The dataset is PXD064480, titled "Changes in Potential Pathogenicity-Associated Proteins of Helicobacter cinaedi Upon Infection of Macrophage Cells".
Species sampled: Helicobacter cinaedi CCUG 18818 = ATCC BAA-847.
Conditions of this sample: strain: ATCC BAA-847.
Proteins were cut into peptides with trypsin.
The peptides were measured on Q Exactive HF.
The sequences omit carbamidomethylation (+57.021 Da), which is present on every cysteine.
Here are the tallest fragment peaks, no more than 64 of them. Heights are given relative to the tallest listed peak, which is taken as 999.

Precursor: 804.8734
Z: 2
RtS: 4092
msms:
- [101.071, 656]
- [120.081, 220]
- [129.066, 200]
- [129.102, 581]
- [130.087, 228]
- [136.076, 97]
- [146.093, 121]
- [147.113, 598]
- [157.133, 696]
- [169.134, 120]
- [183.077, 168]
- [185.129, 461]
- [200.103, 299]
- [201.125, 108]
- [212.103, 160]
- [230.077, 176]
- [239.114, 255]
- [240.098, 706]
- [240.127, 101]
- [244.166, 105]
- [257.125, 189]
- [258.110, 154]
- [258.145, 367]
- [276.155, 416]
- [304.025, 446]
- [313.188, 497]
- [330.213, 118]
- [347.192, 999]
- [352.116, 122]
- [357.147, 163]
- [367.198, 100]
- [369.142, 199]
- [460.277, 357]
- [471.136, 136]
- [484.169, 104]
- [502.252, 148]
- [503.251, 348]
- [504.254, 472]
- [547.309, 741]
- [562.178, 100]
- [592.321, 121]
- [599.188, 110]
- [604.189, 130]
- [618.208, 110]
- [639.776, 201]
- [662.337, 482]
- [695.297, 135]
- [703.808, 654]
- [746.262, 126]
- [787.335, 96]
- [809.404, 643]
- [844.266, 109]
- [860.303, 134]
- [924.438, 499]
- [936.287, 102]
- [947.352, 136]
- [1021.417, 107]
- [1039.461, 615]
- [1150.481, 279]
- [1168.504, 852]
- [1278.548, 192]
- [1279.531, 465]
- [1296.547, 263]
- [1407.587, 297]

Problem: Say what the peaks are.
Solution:
y1 +K: 147.113
y2 +E: 276.155
y3 +A: 347.192
y4 +I: 460.277
y5 +S: 547.309
y6 +D: 662.337
y7 +F: 809.404
y8 +D: 924.438
y9 +D: 1039.461
y10 +E: 1168.504
y11 +Q: 1296.547
b2 +LA: 185.129
b3 +Q: 313.188
y1-H2O: 129.102
y1-NH3: 130.087
y2-H2O: 258.145
y10-H2O: 1150.481
y11-H2O: 1278.548
y11-NH3: 1279.531
y11-H2O++: 639.776
y12-NH3: 1407.587
y12-H2O++: 703.808
a2: 157.133
internal-AQ: 200.103
internal-SI: 201.125
internal-QE-H2O: 240.098
internal-QQ: 257.125
internal-QE: 258.110
Imm-Q: 101.071
Imm-F: 120.081

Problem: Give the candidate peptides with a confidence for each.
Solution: LAQQEDDFDSIAEK (confident, 99%)

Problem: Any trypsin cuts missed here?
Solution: No.

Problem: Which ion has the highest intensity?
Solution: That's y3 at m/z 347.192, in other words the last 3 residues (AEK), charge 1+.

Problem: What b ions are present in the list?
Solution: b2 and b3.

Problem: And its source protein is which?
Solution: Peptidase M16 inactive domain protein (HCCG_00891, A0ABN0B9U6), residues 138 to 151; the same sequence is also encoded elsewhere (other genes: 1).